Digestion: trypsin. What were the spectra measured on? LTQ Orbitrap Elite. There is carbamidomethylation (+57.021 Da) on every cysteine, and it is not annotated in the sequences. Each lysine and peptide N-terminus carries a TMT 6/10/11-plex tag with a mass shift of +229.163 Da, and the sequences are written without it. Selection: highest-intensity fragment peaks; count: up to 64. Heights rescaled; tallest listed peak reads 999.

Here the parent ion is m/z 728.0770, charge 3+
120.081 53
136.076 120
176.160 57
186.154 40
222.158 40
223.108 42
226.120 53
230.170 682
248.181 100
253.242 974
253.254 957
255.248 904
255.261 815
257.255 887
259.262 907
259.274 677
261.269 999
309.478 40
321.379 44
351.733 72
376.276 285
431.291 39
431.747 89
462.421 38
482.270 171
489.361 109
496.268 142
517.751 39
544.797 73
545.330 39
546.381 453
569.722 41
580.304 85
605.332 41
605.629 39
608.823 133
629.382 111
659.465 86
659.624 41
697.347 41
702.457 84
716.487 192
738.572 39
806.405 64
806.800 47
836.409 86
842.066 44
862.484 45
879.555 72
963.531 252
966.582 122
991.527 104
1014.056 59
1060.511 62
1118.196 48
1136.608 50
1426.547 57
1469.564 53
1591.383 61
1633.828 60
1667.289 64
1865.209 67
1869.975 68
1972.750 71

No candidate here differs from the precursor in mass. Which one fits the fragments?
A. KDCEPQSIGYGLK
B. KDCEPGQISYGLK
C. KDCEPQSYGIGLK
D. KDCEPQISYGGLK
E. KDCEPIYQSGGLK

(C)
Matching b and y ions: 13 for A, 10 for B, 15 for C, 12 for D and 10 for E.

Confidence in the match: 99%
Ion assignments: 230.170: whole tag, 546.381: y3, 376.276: y1, 963.531: a4, 716.487: y5, 496.268: b4++, 608.823: b6++, 966.582: y7, 136.076: immonium Y, 489.361: y2, 991.527: b4, 431.747: b3++, 659.465: y4, 702.457: b2, 544.797: b5++, 351.733: b2++, 879.555: y6, 862.484: b3